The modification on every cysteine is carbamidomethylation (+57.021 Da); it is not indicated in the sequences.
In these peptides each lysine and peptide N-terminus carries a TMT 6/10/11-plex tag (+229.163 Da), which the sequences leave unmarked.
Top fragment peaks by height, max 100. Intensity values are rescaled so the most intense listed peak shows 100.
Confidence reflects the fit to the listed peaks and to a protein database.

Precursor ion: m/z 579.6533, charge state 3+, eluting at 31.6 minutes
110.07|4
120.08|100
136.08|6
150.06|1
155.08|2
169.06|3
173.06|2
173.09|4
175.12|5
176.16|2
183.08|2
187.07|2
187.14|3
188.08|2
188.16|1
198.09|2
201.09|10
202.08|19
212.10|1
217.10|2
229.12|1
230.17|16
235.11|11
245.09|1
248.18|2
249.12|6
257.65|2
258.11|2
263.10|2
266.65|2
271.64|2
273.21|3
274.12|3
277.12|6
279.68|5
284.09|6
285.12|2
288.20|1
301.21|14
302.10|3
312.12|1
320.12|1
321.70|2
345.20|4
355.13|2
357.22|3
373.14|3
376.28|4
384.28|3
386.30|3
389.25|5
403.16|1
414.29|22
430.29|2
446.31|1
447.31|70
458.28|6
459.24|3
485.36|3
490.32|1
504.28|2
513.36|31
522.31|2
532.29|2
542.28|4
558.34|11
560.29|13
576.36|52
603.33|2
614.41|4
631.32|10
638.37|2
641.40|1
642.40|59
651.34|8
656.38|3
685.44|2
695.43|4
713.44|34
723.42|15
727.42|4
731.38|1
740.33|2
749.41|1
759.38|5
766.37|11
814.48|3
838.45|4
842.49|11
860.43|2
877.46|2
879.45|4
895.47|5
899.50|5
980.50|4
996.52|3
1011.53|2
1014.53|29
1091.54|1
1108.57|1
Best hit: ALVEAEGDFEKA
Estimated probability: 0.99
Modifications: only the fixed ones; Elemental formula: C72[13C]8H127N15[15N]2O25; Calculated mass: 1735.9398 Da; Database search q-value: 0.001; Precursor neutral mass: 1735.938 Da; Stretches of unproven order: K11-A12
Assigned peaks: {"120.08": "Imm-F", "169.06": "internal-EG-18", "173.06": "internal-GD", "173.09": "internal-EA-28", "183.08": "internal-EA-18", "187.07": "internal-EG", "201.09": "internal-EA", "229.12": "internal-VE", "230.17": "whole tag", "235.11": "internal-DF-28", "249.12": "internal-FE-28", "258.11": "internal-AEG", "263.10": "internal-DF", "273.21": "a1", "277.12": "internal-FE", "279.68": "y3-18^2", "284.09": "internal-EGD-18", "301.21": "b1", "302.10": "internal-EGD", "320.12": "internal-GDF", "373.14": "internal-AEGD", "386.30": "a2", "414.29": "b2", "430.29": "y2-17", "447.31": "y2", "485.36": "a3", "513.36": "b3", "558.34": "y3-18", "576.36": "y3", "614.41": "a4", "642.40": "b4", "685.44": "a5", "695.43": "b5-18", "713.44": "b5", "723.42": "y4", "749.41": "internal-DFEK", "814.48": "a6", "838.45": "y5", "842.49": "b6", "877.46": "y6-18", "895.47": "y6", "899.50": "b7", "996.52": "b8-18", "1014.53": "b8"}

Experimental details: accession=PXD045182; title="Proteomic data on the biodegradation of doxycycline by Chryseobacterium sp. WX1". Sample: Chryseobacterium sp. P567. Digestion: trypsin. The spectra come from Orbitrap Exploris 480, and fragmentation was by HCD.